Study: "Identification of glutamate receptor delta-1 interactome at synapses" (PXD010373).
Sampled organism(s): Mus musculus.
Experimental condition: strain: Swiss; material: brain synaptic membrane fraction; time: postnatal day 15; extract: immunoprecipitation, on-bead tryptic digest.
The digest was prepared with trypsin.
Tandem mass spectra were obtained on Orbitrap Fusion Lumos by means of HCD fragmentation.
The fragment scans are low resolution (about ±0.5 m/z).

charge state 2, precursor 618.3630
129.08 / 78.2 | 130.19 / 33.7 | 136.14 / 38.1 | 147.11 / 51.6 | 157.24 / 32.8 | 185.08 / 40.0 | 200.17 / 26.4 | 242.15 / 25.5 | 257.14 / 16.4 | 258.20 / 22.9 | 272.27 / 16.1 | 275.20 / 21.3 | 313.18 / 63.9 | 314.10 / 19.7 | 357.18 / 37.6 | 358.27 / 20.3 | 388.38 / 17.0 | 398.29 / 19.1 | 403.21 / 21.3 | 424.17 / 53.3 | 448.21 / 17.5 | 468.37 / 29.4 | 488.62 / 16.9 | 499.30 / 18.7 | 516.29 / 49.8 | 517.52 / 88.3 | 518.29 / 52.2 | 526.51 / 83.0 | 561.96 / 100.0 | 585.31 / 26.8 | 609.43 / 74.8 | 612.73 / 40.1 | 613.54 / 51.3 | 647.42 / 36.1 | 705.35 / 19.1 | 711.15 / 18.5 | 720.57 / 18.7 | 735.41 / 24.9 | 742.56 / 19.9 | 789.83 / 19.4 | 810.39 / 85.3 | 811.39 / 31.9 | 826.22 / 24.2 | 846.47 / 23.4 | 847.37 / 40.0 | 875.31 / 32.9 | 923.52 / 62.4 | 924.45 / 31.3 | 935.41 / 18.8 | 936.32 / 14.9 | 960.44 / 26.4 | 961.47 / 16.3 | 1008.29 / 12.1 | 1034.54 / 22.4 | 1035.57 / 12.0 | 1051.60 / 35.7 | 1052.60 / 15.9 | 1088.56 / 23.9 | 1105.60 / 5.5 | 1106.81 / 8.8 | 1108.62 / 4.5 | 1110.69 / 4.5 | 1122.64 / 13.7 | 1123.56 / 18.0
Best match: IAQLYMIQKK
Chance of being right: 99%
Elemental formula: C57H98N14O14S
Theoretical neutral mass: 1234.7108 Da
Mass error: +0.6 ppm
Share of listed intensity explained: 53%
Bond coverage: 9 of 9
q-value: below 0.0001
From protein: Membrane-associated phosphatidylinositol transfer protein 2 (Pitpnm2, Q6ZPQ6)
Organism: Mus musculus
Precursor neutral mass: 1234.711 Da
Stretches of unproven order: none
Marked peaks: 561.96 is y9++, 810.39 is y6+, 526.51 is y8++, 129.08 is y1-H2O+, 609.43 is precursor-H2O++, 313.18 is b3+, 923.52 is y7+, 147.11 is y1+, 516.29 is y4+, 185.08 is b2+, 136.14 is imm Y, 647.42 is y5+, 1051.60 is y8+, 157.24 is a2+, 811.39 is y6+ 13C, 924.45 is y7+ 13C, 258.20 is y2-NH3+, 1034.54 is y8-NH3+, 275.20 is y2+, 403.21 is y3+, 398.29 is a4+, 499.30 is y4-NH3+, 257.14 is y2-H2O+, 1052.60 is y8+ 13C, 1122.64 is y9+, 1035.57 is y8-NH3+ 13C, 1105.60 is y9-NH3+